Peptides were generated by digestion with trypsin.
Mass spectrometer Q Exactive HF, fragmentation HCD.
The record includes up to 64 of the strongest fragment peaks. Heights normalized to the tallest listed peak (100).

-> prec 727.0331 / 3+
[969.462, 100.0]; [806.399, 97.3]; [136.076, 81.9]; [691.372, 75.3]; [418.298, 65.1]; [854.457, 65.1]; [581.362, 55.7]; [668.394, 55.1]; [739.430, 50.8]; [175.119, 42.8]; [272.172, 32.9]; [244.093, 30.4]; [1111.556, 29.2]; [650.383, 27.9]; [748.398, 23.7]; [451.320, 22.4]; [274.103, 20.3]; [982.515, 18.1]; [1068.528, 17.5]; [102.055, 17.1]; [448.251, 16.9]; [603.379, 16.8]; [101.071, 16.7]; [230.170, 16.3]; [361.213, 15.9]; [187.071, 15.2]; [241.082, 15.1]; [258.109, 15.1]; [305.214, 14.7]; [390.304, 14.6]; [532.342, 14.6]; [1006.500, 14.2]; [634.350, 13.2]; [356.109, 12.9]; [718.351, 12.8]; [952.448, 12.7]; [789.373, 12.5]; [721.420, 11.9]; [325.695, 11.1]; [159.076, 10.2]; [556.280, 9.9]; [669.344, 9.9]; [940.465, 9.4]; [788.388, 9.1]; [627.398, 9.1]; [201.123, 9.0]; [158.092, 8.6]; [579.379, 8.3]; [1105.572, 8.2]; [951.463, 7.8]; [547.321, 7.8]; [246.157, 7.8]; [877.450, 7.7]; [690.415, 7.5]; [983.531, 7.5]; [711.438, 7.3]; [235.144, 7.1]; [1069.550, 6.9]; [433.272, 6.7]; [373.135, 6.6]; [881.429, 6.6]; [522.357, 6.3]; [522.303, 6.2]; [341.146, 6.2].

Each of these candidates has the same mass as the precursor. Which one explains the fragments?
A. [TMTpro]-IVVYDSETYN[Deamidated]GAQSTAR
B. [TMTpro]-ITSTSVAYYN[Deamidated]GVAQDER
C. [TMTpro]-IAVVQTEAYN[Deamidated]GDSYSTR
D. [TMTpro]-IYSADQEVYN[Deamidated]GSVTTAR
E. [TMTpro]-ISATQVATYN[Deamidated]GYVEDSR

D.

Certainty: 99%
Fragment ions:
175.119 y(1)
246.157 y(2)
448.251 y(4)
547.321 y(5)
634.350 y(6)
691.372 y(7)
806.399 y(8)
969.462 y(9)
1068.528 y(10)
418.298 b(1)
581.362 b(2)
668.394 b(3)
739.430 b(4)
854.457 b(5)
982.515 b(6)
1111.556 b(7)
158.092 y(1)-NH3
788.388 y(8)-H2O
789.373 y(8)-NH3
650.383 b(3)-H2O
721.420 b(4)-H2O
390.304 a(1)
711.438 a(4)
159.076 internal SA
187.071 internal AD
201.123 internal VT
244.093 internal DQ
258.109 internal QE
274.103 internal SAD
373.135 internal DQE
101.071 immonium Q
102.055 immonium E
136.076 immonium Y
305.214 intact tag